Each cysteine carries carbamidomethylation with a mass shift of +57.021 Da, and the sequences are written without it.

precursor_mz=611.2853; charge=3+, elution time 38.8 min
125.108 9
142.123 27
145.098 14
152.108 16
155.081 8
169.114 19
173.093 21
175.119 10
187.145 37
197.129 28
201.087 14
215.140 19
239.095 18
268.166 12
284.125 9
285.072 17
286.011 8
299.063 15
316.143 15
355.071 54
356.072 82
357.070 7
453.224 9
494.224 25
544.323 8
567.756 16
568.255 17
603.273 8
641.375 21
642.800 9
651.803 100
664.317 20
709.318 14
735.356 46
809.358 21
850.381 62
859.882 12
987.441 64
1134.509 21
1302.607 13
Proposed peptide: LTAEDPAFHDAGGNFNR - confident, 99%
Molecular formula: C79H114N24O27
Monoisotopic mass: 1830.8285 Da
Precursor error: +3.0 ppm
Explained intensity: 67%
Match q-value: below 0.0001
Peak labels: 651.803 is y12++; 987.441 is y9; 850.381 is y8; 735.356 is y7; 187.145 is a2; 197.129 is b2-H2O; 494.224 is y9++; 173.093 is int TA; 1134.509 is y10; 809.358 is y15++; 664.317 is y6; 215.140 is b2; 568.255 is int PAFHD; 567.756 is y10++; 201.087 is int AE; 145.098 is int TA-CO; 709.318 is y13++; 1302.607 is y12; 268.166 is b3-H2O; 859.882 is y16++; 175.119 is y1; 453.224 is int PAFH; 642.800 is y12-H2O++; 284.125 is int DPA; 603.273 is y11++; 155.081 is int TA-H2O

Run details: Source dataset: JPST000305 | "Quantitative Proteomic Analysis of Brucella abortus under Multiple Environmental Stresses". Species sampled: Brucella abortus. Recorded for this sample: strain: 104-M; material: cells. Proteolysis was carried out with trypsin. Measured on Q Exactive.